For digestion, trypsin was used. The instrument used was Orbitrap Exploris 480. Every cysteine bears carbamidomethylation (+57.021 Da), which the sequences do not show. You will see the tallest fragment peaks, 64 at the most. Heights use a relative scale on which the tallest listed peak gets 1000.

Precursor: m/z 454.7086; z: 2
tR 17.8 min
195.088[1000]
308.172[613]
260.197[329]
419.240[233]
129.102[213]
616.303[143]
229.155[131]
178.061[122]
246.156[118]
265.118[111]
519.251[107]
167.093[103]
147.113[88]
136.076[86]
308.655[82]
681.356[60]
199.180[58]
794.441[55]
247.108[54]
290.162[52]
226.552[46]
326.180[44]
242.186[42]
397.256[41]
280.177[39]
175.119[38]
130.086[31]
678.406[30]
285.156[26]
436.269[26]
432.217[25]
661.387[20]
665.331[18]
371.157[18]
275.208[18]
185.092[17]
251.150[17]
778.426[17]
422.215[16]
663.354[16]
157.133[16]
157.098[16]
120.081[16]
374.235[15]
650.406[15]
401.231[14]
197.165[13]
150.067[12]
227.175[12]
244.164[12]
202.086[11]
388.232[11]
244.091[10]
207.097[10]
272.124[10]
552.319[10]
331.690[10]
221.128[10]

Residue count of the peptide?
Length: 8 residues.

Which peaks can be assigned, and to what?
y1: 175.119
y2: 246.156
y4: 432.217
y5: 519.251
y6: 616.303
y6 2+: 308.655
a2: 265.118
immonium Y: 136.076

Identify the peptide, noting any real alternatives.
EYPSADAR, probability 98%

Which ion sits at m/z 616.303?
Ion: y6. m/z: 616.303. Corresponds to the last 6 residues (PSADAR), charge 1+.

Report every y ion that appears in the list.
y1, y2, y4, y5 and y6.

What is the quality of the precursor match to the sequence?
Taking 454.7091 as the calculated m/z, the error equals -1.0 ppm.